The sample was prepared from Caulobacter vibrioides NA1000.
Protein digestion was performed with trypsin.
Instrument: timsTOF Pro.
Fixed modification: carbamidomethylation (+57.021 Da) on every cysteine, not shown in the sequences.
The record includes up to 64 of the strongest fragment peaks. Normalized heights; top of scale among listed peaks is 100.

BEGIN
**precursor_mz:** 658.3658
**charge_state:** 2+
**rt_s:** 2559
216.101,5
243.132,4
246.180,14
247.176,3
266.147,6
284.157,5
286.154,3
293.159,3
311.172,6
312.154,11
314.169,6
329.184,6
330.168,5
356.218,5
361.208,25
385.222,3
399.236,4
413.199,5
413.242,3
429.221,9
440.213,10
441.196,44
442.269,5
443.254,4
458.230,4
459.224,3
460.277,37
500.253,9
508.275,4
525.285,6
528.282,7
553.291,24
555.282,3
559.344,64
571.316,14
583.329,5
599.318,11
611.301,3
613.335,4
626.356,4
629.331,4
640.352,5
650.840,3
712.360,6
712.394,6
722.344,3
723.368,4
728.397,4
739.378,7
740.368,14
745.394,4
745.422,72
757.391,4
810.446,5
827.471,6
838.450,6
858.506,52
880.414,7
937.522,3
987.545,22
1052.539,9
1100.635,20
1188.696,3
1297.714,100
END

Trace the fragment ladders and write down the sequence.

The precursor sits at m/z 658.3658 with charge 2+, so the neutral mass is 1314.717 Da.

Reading from the C-terminal end, the y series starts at water plus a proton (19.018):
y2 246.180: +227.162 = maybe K + V; order not shown
y3 361.208: +115.028 = D
y4 460.277: +99.069 = V
y5 559.344: +99.067 = V
y6 745.422: +186.078 = W
y7 858.506: +113.084 = L/I
y8 987.545: +129.039 = E
y9 1100.635: +113.090 = L/I
From: last y ion; to: whole peptide (MH+); difference: 215.09 = maybe N + T, or Q + S; order not shown

b series read N-terminus first; origin at a proton (1.007):
b2 216.101: +215.094 = maybe N + T, or Q + S; order not shown
b3 329.184: +113.083 = L/I
b4 458.230: +129.046 = E
b5 571.316: +113.086 = L/I
b6 757.391: +186.075 = W

Sequence with mass gaps: {215.094}LELWVVD{227.162}. Leu and Ile weigh the same, so both are written L.

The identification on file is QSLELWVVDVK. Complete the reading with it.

215.094 = QS (calculated 215.091)
227.162 = VK (calculated 227.163)
Whole peptide: calculated 1314.718 Da, measured 1314.717.

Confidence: 0.99
What each peak is:
216.101 b2
243.132 int LE
246.180 y2
286.154 int WV
311.172 b3-18
312.154 b3-17
314.169 int VVD
329.184 b3
330.168 int SLE
356.218 int LEL
361.208 y3
385.222 int WVV
399.236 int LWV
413.242 int VVDV
440.213 b4-18
441.196 b4-17
442.269 y4-18
443.254 y4-17
458.230 b4
460.277 y4
500.253 int WVVD
528.282 int ELWV
553.291 b5-18
559.344 y5
571.316 b5
728.397 y6-17
739.378 b6-18
740.368 b6-17
745.422 y6
757.391 b6
838.450 b7-18
858.506 y7
937.522 b8-18
987.545 y8
1052.539 b9-18
1100.635 y9